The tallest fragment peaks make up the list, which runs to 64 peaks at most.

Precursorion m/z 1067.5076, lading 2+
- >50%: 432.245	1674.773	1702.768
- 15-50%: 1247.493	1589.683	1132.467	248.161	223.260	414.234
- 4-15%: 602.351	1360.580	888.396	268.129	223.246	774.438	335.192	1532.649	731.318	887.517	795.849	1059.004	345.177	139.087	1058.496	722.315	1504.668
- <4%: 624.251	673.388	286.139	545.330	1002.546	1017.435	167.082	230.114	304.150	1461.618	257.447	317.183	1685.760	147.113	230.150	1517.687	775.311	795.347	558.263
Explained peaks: no ion series assigned
First choice: not identified

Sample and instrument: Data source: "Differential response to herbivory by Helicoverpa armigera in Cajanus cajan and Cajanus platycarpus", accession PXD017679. The sample was taken from Cajanus cajan. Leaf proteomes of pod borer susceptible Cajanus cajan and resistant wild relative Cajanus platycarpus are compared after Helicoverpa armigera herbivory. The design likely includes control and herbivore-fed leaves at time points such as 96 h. Experimental condition: material: leaf. Cleavage enzyme: trypsin. Instrument = Q Exactive HF.